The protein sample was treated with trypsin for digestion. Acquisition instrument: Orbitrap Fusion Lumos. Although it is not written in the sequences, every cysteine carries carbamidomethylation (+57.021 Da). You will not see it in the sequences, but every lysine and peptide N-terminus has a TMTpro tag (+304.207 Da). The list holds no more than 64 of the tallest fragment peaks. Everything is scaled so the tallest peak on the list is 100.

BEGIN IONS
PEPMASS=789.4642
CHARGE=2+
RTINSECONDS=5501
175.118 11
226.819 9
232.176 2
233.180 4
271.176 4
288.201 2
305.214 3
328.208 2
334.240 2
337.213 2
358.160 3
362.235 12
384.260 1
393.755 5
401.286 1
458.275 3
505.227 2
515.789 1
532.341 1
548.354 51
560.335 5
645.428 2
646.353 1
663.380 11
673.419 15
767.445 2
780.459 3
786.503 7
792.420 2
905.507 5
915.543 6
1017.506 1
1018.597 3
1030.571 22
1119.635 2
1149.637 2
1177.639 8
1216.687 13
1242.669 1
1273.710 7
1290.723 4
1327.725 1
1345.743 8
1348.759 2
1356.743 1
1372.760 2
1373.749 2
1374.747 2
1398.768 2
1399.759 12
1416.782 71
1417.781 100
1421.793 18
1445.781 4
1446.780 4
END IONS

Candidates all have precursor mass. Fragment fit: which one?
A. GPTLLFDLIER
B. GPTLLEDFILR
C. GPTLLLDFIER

Candidate B: GPTLLEDFILR. b and y ions matched in the spectrum: 10 for A, 18 for B and 10 for C.

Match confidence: secure
What each peak is: y1 = 175.118 | y2-NH3 = 271.176 | y2 = 288.201 | cleaved tag = 305.214 | a1 = 334.240 | int(LED) = 358.160 | b1 = 362.235 | y3-NH3 = 384.260 | y3 = 401.286 | int(LEDF) = 505.227 | a3 = 532.341 | y4 = 548.354 | b3 = 560.335 | a4 = 645.428 | y5-NH3 = 646.353 | y5 = 663.380 | b4 = 673.419 | precursor-H2O++ = 780.459 | b5 = 786.503 | y6 = 792.420 | y7 = 905.507 | b6 = 915.543 | y8 = 1018.597 | b7 = 1030.571 | y9 = 1119.635 | a8 = 1149.637 | b8 = 1177.639 | y10 = 1216.687 | b9 = 1290.723